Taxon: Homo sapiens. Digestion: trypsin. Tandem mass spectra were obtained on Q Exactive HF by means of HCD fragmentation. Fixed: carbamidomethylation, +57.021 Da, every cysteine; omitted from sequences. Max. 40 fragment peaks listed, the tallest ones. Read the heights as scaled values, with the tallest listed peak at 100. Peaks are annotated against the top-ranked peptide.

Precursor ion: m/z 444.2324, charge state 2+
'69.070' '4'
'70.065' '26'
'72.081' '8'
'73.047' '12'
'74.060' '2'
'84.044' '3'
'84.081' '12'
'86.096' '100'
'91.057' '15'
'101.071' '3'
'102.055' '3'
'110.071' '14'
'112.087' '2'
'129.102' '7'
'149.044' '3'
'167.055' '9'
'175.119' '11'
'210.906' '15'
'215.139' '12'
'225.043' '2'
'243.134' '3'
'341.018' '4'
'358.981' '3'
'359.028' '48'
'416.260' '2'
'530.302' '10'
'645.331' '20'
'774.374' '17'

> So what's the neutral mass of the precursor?
The neutral mass is 886.450 Da, from (m/z − 1.00728) × 2.

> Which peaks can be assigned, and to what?
175.119  y1
416.260  y3
530.302  y4
645.331  y5
774.374  y6
243.134  b2
215.139  a2
84.044  imm(E-H2O)
86.096  imm(L/I)
101.071  imm(Q)
102.055  imm(E)
112.087  imm(R-NH3)

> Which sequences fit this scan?
IEDNQIR
Probability correct: 0.99

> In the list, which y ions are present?
y1, y3, y4, y5 and y6.

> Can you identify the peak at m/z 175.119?
m/z 175.119 corresponds to y1, i.e. the last residue (R), charge 1+.

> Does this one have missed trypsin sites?
Zero missed sites.

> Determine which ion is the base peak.
m/z 86.096 corresponds to imm(L/I), i.e. the immonium ion of leucine or isoleucine.